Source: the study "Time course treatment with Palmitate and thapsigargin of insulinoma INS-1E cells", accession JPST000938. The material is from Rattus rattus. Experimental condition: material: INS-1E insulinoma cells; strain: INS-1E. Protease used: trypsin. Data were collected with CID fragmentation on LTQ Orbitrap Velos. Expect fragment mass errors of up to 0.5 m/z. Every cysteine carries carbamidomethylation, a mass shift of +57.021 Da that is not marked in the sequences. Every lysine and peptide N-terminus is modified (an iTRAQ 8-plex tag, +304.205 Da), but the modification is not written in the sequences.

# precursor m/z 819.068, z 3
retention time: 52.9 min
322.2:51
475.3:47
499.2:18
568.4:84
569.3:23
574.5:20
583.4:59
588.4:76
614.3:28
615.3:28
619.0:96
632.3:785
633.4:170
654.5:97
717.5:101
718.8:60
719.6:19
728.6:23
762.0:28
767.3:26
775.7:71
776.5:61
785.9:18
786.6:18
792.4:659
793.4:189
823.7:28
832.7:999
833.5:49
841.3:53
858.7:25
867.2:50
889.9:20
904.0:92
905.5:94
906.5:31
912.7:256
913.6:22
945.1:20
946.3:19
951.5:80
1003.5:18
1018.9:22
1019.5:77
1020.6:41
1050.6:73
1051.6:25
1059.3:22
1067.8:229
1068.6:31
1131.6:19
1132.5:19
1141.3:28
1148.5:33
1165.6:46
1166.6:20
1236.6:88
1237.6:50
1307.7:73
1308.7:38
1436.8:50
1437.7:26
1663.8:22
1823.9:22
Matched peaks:
| m/z | ion |
|---|---|
| 322.2 | y(2) |
| 632.3 | y(5) |
| 792.4 | y(6) |
| 905.5 | y(7) |
| 1019.5 | y(8) |
| 1148.5 | y(9) |
| 475.3 | b(2) |
| 588.4 | b(3) |
| 717.5 | b(4) |
| 951.5 | b(6) |
| 1050.6 | b(7) |
| 1165.6 | b(8) |
| 1236.6 | b(9) |
| 619.0 | b(9)(2+) |
| 1307.7 | b(10) |
| 654.5 | b(10)(2+) |
| 1436.8 | b(11) |
| 1663.8 | b(13) |
| 832.7 | b(13)(2+) |
| 1823.9 | b(14) |
| 912.7 | b(14)(2+) |
| 1067.8 | b(17)(2+) |
| 1141.3 | b(18)(2+) |
| 614.3 | y(5)-H2O |
| 615.3 | y(5)-NH3 |
| 633.4 | y(5)+i |
| 793.4 | y(6)+i |
| 906.5 | y(7)+i |
| 1020.6 | y(8)+i |
| 1051.6 | b(7)+i |
| 1166.6 | b(8)+i |
| 1237.6 | b(9)+i |
| 1308.7 | b(10)+i |
| 1437.7 | b(11)+i |
Candidate: GLLESM[+15.9949]VDAAENLCPNVM[+15.9949]R (0.99)
Elemental formula: C94[13C]7H171N28[15N]O35S3
Theoretical neutral mass: 2454.1860 Da
Intensity explained: 82%
Cleavages seen: 14 of 18
Observed mass: 2454.182 Da
Residues the ladder does not order: G1-L2, S5-M6, P15-V17